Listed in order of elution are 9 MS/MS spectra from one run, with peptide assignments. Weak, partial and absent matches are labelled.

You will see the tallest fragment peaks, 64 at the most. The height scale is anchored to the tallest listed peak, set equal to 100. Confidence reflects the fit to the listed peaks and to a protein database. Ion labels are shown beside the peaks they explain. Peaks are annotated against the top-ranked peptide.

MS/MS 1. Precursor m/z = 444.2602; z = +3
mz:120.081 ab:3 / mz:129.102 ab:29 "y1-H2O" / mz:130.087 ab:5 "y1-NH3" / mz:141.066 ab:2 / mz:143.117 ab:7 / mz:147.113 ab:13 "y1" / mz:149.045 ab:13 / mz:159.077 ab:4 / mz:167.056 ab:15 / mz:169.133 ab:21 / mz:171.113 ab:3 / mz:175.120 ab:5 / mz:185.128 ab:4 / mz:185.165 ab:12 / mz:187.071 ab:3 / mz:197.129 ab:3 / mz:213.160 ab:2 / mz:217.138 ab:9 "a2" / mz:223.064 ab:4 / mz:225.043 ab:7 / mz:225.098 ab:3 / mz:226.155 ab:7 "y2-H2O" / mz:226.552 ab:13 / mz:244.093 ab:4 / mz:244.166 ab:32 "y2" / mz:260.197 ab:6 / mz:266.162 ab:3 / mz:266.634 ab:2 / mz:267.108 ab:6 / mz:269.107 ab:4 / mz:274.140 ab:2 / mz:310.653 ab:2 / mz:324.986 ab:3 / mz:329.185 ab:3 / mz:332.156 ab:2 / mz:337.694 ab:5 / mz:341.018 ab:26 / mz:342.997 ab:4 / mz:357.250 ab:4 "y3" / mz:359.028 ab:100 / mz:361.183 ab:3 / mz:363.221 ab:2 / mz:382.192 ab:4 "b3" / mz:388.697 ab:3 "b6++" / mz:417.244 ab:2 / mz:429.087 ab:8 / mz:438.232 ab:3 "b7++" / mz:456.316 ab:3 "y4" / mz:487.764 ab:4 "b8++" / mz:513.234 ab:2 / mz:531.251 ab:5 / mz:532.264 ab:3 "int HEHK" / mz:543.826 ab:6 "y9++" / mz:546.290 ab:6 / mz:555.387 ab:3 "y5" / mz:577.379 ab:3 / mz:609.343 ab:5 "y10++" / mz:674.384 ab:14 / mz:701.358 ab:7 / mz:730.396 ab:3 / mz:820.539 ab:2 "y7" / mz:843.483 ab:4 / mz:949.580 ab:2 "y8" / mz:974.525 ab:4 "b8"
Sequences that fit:
1. LMHEHKVVLPK (prob. 0.99)
Modified residues: none | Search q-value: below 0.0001 | Species: Fervidobacterium pennivorans | Measured neutral mass: 1329.759 Da

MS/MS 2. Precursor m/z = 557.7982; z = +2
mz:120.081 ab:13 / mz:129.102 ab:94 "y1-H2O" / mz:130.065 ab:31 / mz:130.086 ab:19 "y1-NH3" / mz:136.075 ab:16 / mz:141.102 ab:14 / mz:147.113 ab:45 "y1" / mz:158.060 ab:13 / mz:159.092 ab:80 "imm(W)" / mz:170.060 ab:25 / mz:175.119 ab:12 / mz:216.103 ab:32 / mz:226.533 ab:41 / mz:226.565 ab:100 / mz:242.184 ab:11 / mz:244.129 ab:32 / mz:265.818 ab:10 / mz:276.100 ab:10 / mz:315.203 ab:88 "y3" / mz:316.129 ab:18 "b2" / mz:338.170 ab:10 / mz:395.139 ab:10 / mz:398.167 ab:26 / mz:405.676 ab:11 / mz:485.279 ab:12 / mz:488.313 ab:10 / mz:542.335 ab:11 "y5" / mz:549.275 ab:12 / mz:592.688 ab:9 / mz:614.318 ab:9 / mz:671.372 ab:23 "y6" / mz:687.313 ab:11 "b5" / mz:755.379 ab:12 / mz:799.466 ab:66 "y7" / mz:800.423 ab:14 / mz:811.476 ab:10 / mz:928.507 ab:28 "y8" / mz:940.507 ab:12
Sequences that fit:
1. WEKENIPAK (prob. 0.99)
Modified residues: none | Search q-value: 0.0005 | Species: Fervidobacterium pennivorans | Measured neutral mass: 1113.582 Da

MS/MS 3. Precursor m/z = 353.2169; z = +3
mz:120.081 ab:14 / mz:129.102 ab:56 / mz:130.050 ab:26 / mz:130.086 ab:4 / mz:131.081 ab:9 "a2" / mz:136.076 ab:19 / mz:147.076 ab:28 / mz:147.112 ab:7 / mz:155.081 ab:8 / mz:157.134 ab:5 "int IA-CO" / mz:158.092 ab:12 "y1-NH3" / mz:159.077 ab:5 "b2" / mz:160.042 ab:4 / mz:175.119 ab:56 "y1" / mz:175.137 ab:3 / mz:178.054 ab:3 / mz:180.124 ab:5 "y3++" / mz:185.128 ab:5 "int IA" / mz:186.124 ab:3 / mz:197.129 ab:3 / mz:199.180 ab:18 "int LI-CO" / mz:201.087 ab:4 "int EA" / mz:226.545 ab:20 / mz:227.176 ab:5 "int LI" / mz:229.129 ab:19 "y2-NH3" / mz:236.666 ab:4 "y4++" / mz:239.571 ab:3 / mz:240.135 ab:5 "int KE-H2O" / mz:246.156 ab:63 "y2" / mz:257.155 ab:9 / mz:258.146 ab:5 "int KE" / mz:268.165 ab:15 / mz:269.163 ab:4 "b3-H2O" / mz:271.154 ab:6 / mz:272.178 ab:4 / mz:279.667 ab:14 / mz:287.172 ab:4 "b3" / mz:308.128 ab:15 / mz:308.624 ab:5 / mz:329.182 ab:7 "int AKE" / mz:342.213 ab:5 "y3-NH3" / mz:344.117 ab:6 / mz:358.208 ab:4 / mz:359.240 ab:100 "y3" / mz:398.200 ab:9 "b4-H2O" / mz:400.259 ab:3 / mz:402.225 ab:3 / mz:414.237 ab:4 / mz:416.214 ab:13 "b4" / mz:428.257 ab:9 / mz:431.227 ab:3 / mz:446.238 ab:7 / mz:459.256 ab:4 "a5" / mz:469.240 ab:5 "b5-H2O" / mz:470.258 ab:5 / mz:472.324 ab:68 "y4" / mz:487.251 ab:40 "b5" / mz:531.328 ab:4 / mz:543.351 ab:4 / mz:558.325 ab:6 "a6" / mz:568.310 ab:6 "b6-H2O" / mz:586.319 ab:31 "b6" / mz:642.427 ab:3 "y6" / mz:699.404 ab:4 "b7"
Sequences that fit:
1. SAKEAVLIAR (prob. 0.99)
Modified residues: none | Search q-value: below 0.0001 | Species: Fervidobacterium pennivorans | Measured neutral mass: 1056.629 Da

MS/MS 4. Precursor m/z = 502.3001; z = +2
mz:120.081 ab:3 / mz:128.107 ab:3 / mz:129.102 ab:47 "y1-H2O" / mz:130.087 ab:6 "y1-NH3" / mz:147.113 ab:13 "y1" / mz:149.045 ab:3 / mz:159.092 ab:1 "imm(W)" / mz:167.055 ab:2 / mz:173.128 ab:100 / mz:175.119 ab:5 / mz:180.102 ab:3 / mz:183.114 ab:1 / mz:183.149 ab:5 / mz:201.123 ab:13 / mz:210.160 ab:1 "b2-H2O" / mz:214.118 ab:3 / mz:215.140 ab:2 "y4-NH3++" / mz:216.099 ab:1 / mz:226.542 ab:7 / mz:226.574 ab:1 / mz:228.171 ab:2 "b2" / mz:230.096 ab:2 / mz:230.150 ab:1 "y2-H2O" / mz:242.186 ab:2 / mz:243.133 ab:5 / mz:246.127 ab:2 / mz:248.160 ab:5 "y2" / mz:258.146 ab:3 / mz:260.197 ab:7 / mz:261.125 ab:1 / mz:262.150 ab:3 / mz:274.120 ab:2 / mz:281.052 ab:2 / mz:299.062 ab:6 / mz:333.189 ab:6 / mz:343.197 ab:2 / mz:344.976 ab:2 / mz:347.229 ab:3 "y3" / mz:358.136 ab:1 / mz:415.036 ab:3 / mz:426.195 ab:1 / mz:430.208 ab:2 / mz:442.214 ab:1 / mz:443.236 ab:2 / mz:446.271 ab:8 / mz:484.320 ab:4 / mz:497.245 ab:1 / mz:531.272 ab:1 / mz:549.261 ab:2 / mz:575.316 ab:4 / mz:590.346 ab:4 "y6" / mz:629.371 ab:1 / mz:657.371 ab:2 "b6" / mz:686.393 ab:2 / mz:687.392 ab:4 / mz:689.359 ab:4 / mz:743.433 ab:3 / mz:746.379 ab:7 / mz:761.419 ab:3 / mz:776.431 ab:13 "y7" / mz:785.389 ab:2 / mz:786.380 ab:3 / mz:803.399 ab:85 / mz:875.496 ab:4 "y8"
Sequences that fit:
1. KVWSGVVTK (prob. 0.90)
Modified residues: none | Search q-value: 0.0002 | Species: Fervidobacterium pennivorans | Measured neutral mass: 1002.586 Da

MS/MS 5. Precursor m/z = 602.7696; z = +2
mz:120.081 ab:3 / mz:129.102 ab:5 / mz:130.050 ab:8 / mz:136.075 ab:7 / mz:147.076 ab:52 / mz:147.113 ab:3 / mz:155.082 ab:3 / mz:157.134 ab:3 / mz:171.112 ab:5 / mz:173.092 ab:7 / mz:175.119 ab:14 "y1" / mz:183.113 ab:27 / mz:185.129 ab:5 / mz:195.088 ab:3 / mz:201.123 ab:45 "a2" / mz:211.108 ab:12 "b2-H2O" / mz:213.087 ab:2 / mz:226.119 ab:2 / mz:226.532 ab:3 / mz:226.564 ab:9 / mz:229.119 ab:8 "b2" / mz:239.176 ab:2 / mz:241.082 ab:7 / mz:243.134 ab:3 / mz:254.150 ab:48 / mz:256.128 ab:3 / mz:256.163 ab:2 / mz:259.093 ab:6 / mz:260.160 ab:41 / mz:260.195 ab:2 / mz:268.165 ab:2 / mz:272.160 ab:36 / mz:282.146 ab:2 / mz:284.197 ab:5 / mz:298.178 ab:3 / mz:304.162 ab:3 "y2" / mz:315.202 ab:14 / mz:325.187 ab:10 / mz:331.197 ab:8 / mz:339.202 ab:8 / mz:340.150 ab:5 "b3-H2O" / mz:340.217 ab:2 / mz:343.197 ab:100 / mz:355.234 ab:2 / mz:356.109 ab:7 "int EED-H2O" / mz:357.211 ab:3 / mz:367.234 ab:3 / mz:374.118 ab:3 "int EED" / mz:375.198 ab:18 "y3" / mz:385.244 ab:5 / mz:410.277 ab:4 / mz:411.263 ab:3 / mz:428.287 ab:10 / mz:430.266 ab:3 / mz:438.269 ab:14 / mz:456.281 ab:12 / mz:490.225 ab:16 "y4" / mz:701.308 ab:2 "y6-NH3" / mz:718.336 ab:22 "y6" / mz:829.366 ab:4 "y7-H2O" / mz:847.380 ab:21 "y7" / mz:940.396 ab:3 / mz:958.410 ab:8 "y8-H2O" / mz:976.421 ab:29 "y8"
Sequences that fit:
1. EVEEDLDAER (prob. 0.99)
Modified residues: none | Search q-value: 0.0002 | Species: Fervidobacterium pennivorans | Measured neutral mass: 1203.525 Da

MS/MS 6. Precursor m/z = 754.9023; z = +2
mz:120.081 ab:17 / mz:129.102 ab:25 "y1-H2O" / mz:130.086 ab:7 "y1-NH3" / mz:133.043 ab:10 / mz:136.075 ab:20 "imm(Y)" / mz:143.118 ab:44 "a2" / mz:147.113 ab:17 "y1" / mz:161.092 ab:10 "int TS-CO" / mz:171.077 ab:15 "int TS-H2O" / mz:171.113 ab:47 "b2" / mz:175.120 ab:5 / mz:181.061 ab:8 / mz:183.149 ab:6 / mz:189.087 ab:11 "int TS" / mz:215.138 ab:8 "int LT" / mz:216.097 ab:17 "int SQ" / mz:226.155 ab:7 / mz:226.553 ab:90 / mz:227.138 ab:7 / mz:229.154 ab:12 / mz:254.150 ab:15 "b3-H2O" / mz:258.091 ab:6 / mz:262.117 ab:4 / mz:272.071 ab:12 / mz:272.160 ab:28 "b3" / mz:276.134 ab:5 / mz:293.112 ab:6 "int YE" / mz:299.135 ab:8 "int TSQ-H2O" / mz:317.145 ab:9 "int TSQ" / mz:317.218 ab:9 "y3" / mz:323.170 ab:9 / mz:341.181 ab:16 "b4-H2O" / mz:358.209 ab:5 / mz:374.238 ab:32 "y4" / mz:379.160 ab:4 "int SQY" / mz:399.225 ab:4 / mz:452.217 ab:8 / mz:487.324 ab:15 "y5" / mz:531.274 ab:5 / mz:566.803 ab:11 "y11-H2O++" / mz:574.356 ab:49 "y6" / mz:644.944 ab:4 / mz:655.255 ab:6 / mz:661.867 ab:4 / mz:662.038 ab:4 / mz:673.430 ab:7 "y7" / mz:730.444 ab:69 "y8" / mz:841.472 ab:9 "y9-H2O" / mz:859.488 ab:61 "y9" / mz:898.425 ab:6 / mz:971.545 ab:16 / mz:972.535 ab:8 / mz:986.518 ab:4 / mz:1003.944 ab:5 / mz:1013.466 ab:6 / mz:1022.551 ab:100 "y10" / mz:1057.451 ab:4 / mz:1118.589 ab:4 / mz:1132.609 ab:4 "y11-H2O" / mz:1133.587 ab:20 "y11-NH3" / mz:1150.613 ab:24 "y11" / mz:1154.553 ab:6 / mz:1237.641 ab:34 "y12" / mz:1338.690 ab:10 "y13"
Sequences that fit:
1. GLTSQYEGVSLGGLK (prob. 0.99)
Modified residues: none | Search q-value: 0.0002 | Species: Fervidobacterium pennivorans | Measured neutral mass: 1507.790 Da

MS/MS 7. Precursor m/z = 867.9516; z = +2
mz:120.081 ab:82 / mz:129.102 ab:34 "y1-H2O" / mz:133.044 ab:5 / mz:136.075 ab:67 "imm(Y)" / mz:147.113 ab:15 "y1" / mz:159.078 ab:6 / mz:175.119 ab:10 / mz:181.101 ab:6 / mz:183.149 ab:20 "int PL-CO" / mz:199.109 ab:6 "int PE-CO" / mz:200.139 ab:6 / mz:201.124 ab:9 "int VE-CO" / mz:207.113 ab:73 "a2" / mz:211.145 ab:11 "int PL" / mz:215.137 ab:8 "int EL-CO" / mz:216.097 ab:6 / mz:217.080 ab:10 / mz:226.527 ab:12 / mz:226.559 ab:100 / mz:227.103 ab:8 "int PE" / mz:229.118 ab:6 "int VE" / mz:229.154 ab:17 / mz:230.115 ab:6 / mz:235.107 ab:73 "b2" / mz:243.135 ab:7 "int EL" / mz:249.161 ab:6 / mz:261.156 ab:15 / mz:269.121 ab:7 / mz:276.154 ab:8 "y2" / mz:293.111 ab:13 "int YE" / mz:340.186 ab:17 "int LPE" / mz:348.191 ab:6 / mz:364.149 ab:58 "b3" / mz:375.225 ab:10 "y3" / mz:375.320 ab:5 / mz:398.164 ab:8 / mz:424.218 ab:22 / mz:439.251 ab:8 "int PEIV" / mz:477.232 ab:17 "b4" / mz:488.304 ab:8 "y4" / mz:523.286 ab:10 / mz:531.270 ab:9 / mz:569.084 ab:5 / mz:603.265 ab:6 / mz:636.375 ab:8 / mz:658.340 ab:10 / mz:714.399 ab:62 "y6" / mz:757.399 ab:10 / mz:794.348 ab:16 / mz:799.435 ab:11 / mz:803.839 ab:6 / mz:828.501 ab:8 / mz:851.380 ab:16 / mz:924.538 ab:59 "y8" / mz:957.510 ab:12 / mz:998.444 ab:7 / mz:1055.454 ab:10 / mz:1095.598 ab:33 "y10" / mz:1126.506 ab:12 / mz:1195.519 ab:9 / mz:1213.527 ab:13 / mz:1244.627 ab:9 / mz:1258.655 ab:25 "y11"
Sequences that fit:
1. AYELYGNPLPEIVEK (prob. 0.99)
Modified residues: none | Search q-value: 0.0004 | Species: Fervidobacterium pennivorans | Measured neutral mass: 1733.889 Da
Likely co-fragmented peptide: KYQQMDGFGASFTDASAYLVYNK, 3+, precursor 868.74. Ions: 261.156 -> y2; 424.218 -> y3; 523.286 -> y4; 794.348 -> b6; 799.435 -> y6; 1055.454 -> b9; 1213.527 -> b11

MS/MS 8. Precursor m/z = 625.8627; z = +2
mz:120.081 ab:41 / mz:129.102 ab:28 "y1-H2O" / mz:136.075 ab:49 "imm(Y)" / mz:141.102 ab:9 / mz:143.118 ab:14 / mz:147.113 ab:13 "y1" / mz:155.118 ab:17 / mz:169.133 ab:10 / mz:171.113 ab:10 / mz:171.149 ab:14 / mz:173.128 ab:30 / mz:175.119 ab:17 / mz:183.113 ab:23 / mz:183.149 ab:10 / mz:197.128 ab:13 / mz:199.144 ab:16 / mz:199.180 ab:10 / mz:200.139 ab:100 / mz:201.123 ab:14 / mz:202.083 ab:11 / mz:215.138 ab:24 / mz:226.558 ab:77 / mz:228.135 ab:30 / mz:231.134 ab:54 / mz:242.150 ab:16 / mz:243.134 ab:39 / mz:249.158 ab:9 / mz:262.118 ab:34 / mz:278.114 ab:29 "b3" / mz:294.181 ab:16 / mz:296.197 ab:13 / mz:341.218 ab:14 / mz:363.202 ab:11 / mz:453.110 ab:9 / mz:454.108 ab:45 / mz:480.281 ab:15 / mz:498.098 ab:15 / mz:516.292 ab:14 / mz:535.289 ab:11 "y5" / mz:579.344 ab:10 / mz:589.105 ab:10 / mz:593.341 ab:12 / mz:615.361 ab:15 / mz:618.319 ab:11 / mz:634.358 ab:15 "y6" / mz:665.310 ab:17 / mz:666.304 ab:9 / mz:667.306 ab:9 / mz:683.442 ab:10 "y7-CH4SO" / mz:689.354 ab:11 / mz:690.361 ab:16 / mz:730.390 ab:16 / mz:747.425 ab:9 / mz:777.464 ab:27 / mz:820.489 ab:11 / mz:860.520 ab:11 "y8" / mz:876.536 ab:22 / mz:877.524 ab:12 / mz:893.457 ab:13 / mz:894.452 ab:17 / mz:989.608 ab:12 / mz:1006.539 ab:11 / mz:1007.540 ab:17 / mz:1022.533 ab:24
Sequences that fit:
1. YGGLLIVLAM[Oxidation]GK (prob. 0.90)
Modified residues: oxidation on M10 | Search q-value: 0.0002 | Species: Fervidobacterium pennivorans | Measured neutral mass: 1249.711 Da

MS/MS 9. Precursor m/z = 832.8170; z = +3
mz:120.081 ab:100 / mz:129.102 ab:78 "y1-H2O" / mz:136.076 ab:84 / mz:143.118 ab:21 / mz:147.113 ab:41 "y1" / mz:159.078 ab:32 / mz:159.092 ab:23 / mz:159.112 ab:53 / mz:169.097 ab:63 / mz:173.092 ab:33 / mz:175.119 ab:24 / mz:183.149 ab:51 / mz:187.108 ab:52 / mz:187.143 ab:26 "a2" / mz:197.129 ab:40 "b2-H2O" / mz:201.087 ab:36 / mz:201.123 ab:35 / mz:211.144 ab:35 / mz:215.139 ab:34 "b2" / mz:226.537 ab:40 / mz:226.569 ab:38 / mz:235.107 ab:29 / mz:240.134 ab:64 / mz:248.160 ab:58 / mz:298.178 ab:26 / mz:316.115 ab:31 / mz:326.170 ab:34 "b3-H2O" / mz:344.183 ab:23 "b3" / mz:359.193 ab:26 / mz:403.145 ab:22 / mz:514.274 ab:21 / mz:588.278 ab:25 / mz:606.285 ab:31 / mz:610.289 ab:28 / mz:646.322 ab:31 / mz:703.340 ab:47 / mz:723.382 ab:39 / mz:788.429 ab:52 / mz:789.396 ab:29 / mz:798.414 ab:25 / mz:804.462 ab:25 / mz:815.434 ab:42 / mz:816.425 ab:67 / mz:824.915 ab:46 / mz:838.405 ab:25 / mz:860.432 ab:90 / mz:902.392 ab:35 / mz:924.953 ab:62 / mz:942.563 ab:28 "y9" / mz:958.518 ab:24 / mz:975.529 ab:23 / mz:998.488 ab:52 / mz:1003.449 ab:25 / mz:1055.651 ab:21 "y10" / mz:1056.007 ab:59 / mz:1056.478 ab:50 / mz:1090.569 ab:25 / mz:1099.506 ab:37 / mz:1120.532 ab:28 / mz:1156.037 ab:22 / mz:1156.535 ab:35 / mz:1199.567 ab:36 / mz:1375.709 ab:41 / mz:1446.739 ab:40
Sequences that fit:
1. LTELAMTTPSLGLLLSVAPIKAEK (prob. 0.60)
2. none of these (prob. 0.40)
Measured neutral mass: 2495.429 Da

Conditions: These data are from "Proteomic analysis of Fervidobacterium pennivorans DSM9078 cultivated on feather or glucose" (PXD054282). Sample source (organism): Fervidobacterium pennivorans DSM 9078. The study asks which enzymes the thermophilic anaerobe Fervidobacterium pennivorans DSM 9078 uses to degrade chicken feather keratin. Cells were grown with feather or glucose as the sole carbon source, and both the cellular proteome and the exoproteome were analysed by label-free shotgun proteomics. The sample: strain: DSM 9078; genome: CP003260. Enzyme: trypsin. Data were collected on Orbitrap Exploris 480.